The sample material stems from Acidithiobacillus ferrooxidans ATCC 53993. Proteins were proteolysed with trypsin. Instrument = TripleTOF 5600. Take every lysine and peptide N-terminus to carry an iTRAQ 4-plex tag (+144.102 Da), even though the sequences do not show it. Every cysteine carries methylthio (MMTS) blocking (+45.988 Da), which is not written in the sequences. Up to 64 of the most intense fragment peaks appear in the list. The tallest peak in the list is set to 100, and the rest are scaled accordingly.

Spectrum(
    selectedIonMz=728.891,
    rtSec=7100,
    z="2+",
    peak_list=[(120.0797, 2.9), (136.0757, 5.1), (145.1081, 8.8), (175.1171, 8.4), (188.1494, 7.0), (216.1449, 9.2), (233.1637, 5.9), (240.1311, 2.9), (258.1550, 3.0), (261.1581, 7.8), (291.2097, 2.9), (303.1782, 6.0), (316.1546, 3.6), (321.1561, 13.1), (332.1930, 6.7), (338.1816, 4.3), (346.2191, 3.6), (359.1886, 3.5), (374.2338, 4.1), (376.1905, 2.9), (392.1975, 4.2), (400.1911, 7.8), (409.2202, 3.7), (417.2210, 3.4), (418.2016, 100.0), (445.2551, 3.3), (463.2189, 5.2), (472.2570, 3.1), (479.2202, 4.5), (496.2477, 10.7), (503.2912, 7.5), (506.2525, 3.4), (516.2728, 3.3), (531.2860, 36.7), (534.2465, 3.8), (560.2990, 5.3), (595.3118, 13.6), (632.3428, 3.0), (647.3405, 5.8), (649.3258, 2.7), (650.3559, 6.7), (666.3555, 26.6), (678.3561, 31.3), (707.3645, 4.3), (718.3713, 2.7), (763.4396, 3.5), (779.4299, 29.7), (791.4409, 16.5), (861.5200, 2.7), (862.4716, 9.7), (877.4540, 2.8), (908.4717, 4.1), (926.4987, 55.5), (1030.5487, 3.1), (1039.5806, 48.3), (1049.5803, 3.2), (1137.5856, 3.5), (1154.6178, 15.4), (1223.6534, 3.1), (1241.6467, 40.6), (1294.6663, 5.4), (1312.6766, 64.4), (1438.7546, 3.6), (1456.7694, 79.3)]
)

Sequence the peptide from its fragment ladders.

From precursor m/z 728.891 and charge 2+, the neutral mass comes to 1455.767 Da.

From the C-terminus, the y series, with water plus one proton (19.018) as its origin:
y1 175.1171: +156.0993 = R
y2 338.1816: +163.0645 = Y
y3 409.2202: +71.0386 = A
y4 496.2477: +87.0275 = S
y5 595.3118: +99.0641 = V
y6 666.3555: +71.0437 = A
y7 779.4299: +113.0744 = L/I
y8 926.4987: +147.0688 = F
y9 1039.5806: +113.0819 = L/I
y10 1154.6178: +115.0372 = D
y11 1241.6467: +87.0289 = S
What remains between the final y ion and the whole peptide (MH+)? 215.13 = A with the terminal +144.10

b ladder, starting at 1.007 for a proton, read from the N-terminus:
b1 216.1449: +215.1376 = A with the terminal +144.10
b2 303.1782: +87.0333 = S
b3 418.2016: +115.0234 = D
b4 531.2860: +113.0844 = L/I
b5 678.3561: +147.0701 = F
b6 791.4409: +113.0848 = L/I
b7 862.4716: +71.0307 = A

Peptide match ASDIFLAVSAYR; calc. mass 1455.784 Da. The ladders do not distinguish L from I.

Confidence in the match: very high, 99%
Fragment matches: 175.12 -> y1 | 338.18 -> y2 | 409.22 -> y3 | 496.25 -> y4 | 595.31 -> y5 | 666.36 -> y6 | 779.43 -> y7 | 926.50 -> y8 | 1039.58 -> y9 | 1154.62 -> y10 | 1241.65 -> y11 | 216.14 -> b1 | 303.18 -> b2 | 418.20 -> b3 | 531.29 -> b4 | 678.36 -> b5 | 791.44 -> b6 | 862.47 -> b7 | 321.16 -> y2-NH3 | 392.20 -> y3-NH3 | 479.22 -> y4-NH3 | 649.33 -> y6-NH3 | 1137.59 -> y10-NH3 | 1223.65 -> y11-H2O | 400.19 -> b3-H2O | 1030.55 -> b9-H2O | 188.15 -> a1 | 503.29 -> a4 | 650.36 -> a5 | 763.44 -> a6 | 233.16 -> int. IF-CO | 261.16 -> int. IF | 332.19 -> int. FLA | 463.22 -> int. SDIF | 120.08 -> imm F | 136.08 -> imm Y | 145.11 -> cleaved tag